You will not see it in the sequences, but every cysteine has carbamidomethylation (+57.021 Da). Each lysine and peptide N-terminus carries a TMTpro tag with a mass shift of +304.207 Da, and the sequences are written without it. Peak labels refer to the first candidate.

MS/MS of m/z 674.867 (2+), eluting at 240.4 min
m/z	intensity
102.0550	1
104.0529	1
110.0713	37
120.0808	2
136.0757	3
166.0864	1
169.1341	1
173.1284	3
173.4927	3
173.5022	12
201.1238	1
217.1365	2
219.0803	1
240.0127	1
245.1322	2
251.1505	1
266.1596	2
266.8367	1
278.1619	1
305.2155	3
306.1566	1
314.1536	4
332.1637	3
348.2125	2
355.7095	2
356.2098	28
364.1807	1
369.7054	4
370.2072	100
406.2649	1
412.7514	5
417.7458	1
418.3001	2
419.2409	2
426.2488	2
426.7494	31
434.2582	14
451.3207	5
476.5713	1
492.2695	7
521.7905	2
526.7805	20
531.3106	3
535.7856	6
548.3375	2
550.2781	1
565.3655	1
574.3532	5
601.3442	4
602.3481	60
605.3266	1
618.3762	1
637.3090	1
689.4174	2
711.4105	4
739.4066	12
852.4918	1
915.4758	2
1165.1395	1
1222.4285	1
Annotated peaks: 166.0864 y1 +F, 915.4758 y8, 434.2582 b1 +E, 531.3106 b2 +P, 602.3481 b3 +A, 739.4066 b4 +H, 370.2072 b4^2, 852.4918 b5 +L, 426.7494 b5^2, 492.2695 b6^2 +M, 535.7856 b7^2 +S, 417.7458 b5-H2O^2, 526.7805 b7-H2O^2, 406.2649 a1, 574.3532 a3, 711.4105 a4, 173.1284 internal SL-CO, 201.1238 internal SL, 217.1365 internal LM-CO, 219.0803 internal MS, 245.1322 internal LM, 251.1505 internal HL, 306.1566 internal PAH, 314.1536 internal LMS-H2O, 332.1637 internal LMS, 419.2409 internal PAHL, 550.2781 internal PAHLM, 637.3090 internal PAHLMS, 102.0550 imm(E), 104.0529 imm(M), 110.0713 imm(H), 120.0808 imm(F), 305.2155 intact tag
Proposed peptide: EPAHLMSLF - 99%
PTMs: only the fixed ones; Elemental formula: C56[13C]7H98N12[15N]2O16S; Bonds covered: 8 of 8; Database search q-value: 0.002; Precursor neutral mass: 1347.719 Da; Peptide ends: one end was not made by the enzyme

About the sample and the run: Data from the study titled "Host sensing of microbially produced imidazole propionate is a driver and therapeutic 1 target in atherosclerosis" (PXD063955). Organism(s): Mus musculus. Digested with trypsin. How were the spectra acquired? On Orbitrap Fusion, using HCD.